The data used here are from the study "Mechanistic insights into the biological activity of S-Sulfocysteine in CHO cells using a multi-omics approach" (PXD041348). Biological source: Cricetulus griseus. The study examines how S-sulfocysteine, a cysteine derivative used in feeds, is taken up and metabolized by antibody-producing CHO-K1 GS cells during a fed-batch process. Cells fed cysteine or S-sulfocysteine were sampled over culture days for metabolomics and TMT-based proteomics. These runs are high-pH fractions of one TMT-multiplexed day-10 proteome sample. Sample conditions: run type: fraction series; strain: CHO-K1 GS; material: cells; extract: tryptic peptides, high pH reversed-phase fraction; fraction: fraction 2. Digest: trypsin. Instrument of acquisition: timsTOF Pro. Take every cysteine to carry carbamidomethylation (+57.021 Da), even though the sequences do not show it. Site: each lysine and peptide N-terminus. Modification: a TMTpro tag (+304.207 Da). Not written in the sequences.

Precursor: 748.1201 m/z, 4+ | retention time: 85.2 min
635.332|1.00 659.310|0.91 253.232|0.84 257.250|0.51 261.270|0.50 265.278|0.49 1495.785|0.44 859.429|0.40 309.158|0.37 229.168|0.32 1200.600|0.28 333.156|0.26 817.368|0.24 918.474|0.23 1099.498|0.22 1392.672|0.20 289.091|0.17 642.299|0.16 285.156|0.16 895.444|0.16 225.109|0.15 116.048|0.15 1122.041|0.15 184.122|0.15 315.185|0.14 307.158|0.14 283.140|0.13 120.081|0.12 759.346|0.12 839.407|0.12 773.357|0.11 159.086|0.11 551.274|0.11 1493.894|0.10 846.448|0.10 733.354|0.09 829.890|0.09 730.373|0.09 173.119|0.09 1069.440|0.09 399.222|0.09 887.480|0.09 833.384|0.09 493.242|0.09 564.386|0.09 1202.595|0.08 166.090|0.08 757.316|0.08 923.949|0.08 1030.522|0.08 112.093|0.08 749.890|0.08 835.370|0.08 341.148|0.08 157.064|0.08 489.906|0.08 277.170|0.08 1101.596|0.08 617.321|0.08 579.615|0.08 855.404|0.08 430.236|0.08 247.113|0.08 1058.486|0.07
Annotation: y6 (659.31), y8 +SI (859.43), y18^2 (895.44), y19^2 +G (923.95), b4 (635.33), b4-H2O (617.32), b5-H2O (730.37), b12-H2O (1392.67), internal-GPQ (283.14), internal-NGL (285.16), internal-GP[Oxidation]P[Oxidation]G (341.15), internal-PQGPP[Oxidation] (493.24)
Call: GDTGP[Oxidation]P[Oxidation]GPQGPP[Oxidation]GPQGPNGLSIP[Oxidation]GEQGR
How sure: 20%
Close rivals: GDTGPP[Oxidation]GP[Oxidation]QGPP[Oxidation]GPQGPNGLSIP[Oxidation]GEQGR [10%]
The peaks do not settle the modification site.